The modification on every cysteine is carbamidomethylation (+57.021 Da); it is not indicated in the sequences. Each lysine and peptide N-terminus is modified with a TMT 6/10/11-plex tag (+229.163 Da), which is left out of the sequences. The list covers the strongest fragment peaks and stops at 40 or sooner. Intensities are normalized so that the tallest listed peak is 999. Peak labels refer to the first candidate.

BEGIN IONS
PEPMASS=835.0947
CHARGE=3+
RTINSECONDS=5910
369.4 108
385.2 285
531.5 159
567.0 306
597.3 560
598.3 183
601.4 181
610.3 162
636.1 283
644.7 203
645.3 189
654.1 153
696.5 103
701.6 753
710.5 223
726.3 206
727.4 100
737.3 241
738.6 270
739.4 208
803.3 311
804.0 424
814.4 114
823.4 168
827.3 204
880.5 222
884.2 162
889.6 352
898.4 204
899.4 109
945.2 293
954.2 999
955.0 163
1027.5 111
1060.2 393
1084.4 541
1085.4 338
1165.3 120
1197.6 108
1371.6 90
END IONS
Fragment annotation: 385.2 [y3] | 597.3 [y5] | 726.3 [y6] | 827.3 [y7] | 898.4 [y8] | 1027.5 [y9] | 1084.4 [y10] | 1197.6 [y11] | 1371.6 [y13] | 884.2 [y18++] | 737.3 [b5] | 369.4 [b5++] | 531.5 [b9++] | 567.0 [b10++] | 610.3 [b11++] | 654.1 [b12++] | 710.5 [b13++] | 803.3 [b15++] | 889.6 [b17++] | 954.2 [b18++] | 1060.2 [b20++] | 1165.3 [b22++] | 601.4 [b11-H2O++] | 644.7 [b12-H2O++] | 945.2 [b18-H2O++] | 598.3 [y5 isotope] | 727.4 [y6 isotope] | 899.4 [y8 isotope] | 1085.4 [y10 isotope]
Candidate sequences:
#1 TGPHDPLGGASSLGEATEPDPLR, 99%
Modified residues: only the fixed ones; Chemical formula: C104[13C]4H172N29[15N]O38; Calculated mass: 2502.2553 Da; Explained intensity: 72%; Protein match: Carboxypeptidase Z (CPZ, Q66K79); Protein positions: 598-620; Precursor neutral mass: 2502.262 Da

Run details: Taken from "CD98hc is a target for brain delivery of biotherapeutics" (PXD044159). Sample: Homo sapiens. Proteolysis was carried out with trypsin. Acquisition details: instrument Orbitrap Fusion, fragmentation CID. Low-resolution MS/MS; allow 0.5 m/z on fragment masses.